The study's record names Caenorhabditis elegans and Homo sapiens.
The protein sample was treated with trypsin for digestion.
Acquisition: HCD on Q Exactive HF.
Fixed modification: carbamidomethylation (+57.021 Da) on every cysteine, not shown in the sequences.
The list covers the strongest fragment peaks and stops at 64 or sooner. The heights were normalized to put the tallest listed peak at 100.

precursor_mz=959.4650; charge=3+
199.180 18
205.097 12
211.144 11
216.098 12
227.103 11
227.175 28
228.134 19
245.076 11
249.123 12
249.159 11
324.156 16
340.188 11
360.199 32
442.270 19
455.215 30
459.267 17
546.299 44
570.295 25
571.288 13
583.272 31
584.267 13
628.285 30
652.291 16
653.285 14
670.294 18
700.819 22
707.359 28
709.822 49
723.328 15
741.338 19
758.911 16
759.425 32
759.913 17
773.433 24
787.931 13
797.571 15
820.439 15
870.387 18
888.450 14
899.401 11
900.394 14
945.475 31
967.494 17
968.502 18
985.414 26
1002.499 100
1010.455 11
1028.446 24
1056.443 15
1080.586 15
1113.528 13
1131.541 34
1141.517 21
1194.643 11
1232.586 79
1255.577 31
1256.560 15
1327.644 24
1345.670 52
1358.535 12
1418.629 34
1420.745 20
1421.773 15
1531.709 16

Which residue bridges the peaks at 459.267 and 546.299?
Gap: 87.032 | Match: serine (S) | Residue mass: 87.032

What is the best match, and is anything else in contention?
EFATAHNEQLNYIITEGGDNISVGQR (firm, 99%)

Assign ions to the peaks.
mz,ion
360.20,y3
459.27,y4
546.30,y5
773.43,y7
888.45,y8
945.48,y9
1002.50,y10
1131.54,y11
1232.59,y12
1345.67,y13
900.39,b8
1028.45,b9
1141.52,b10
1255.58,b11
628.29,b11^2
1418.63,b12
709.82,b12^2
1531.71,b13
1113.53,y11-H2O
1327.64,y13-H2O
700.82,b12-H2O^2
249.12,a2
199.18,int. II-CO
227.18,int. II
228.13,int. LN

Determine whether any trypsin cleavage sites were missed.
No missed sites.

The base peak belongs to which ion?
m/z 1002.499 = y10; the last 10 residues (GGDNISVGQR), charge 1+.

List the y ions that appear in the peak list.
y3, y4, y5, y7, y8, y9, y10, y11, y12 and y13.